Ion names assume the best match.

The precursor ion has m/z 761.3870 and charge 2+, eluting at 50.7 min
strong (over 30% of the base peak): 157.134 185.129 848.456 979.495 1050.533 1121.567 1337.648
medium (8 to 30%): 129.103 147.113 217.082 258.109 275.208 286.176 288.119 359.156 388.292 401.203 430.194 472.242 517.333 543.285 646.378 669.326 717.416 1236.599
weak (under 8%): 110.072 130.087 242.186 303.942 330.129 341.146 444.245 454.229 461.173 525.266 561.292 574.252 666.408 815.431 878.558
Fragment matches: 129.103 is y(1)-H2O+; 130.087 is y(1)-NH3+; 147.113 is y(1)+; 157.134 is a(2)+; 185.129 is b(2)+; 217.082 is internal TD; 242.186 is internal LK; 258.109 is internal DAA; 275.208 is y(2)+; 286.176 is b(3)+; 288.119 is internal TDA; 330.129 is internal AEE; 359.156 is internal TDAA; 388.292 is y(3)+; 401.203 is b(4)+; 444.245 is a(5)+; 454.229 is b(5)-H2O+; 461.173 is internal MAEE; 472.242 is b(5)+; 517.333 is y(4)+; 525.266 is b(6)-H2O+; 561.292 is y(10)++; 646.378 is y(5)+; 669.326 is y(12)++; 717.416 is y(6)+; 848.456 is y(7)+; 979.495 is y(8)+; 1050.533 is y(9)+; 1121.567 is y(10)+; 1236.599 is y(11)+; 1337.648 is y(12)+
Candidates, best first:
1. AITDAAMMAEELKK (0.99)
Modifications: none | Formula: C64H112N16O22S2 | Theoretical neutral mass: 1520.7579 Da | Mass error: +1.0 ppm | Intensity explained: 92% | Bonds covered: 12 of 13 | Measured neutral mass: 1520.759 Da | Residues the ladder does not order: A1-I2

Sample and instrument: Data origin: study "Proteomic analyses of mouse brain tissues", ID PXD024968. Sample: Mus musculus. Protein cleavage by trypsin. Tandem mass spectra were obtained on Q Exactive HF by means of HCD fragmentation.